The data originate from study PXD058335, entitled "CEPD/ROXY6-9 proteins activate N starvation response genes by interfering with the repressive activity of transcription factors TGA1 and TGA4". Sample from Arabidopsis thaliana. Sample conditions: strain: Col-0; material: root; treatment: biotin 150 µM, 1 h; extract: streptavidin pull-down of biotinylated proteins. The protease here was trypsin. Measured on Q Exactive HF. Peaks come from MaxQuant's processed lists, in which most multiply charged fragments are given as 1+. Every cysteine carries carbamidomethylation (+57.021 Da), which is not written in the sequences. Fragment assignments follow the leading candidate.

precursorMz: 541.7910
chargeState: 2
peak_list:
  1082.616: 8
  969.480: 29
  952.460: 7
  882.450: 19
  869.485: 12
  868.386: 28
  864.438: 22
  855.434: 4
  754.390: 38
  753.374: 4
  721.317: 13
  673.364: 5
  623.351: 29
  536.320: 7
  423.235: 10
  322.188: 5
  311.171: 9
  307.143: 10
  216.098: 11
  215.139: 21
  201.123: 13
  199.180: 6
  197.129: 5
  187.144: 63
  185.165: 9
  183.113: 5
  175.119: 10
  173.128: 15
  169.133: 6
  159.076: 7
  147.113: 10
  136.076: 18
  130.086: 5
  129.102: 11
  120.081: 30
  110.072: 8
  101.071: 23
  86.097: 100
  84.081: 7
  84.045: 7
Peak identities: 175.119 y1; 322.188 y2; 423.235 y3; 536.320 y4; 623.351 y5; 754.390 y6; 882.450 y7; 969.480 y8; 201.123 b2; 864.438 y7-H2O; 952.460 y8-NH3; 183.113 b2-H2O; 311.171 b3-H2O; 173.128 a2; 187.144 internal LT-CO; 197.129 internal LT-H2O; 215.139 internal LT; 216.098 internal SQ; 84.045 immonium Q-NH3; 86.097 immonium L/I; 101.071 immonium Q; 120.081 immonium F
Assignment: ISQMSLTFR (firm)
Modified residues: none
Chemical formula: C47H79N13O14S
Calculated monoisotopic mass: 1081.5590 Da
Precursor mass error: +7.8 ppm
Precursor neutral mass: 1081.567 Da
Order not fixed by the main ion series: none